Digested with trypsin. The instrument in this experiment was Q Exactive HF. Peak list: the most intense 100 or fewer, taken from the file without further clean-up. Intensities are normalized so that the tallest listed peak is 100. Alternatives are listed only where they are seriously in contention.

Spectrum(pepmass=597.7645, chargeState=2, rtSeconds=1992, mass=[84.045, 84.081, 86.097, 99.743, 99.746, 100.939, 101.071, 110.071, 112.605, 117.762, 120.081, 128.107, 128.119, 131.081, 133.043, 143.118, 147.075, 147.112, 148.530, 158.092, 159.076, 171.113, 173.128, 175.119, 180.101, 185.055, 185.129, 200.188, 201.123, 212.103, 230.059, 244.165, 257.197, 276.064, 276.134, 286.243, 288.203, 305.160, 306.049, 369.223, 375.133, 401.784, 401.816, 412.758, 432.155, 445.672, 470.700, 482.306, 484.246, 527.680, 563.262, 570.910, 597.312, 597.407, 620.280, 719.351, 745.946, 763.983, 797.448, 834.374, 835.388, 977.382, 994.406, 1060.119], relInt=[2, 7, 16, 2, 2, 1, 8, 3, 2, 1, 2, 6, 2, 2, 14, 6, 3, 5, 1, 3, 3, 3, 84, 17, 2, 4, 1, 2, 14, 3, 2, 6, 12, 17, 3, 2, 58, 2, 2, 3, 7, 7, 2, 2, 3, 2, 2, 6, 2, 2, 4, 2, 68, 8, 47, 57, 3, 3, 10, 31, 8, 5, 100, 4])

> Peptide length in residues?
Its length is 10 residues.

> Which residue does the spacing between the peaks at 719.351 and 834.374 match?
Gap 115.023: aspartate (D), residue mass 115.027.

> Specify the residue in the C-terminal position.
That is arginine (R).

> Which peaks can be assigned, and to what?
m/z 175.119: y1
m/z 288.203: y2
m/z 563.262: y4
m/z 620.280: y5
m/z 719.351: y6
m/z 834.374: y7
m/z 994.406: y8
m/z 201.123: b2
m/z 158.092: y1-NH3
m/z 977.382: y8-NH3
m/z 173.128: a2
m/z 276.064: int(C[Carbamidomethyl]D)
m/z 375.133: int(VC[Carbamidomethyl]D)
m/z 432.155: int(C[Carbamidomethyl]DVG)
m/z 86.097: imm L/I
m/z 133.043: imm C(cam)

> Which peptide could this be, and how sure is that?
TVC[Carbamidomethyl]DVGC[Carbamidomethyl]DIR
Estimated confidence: 0.99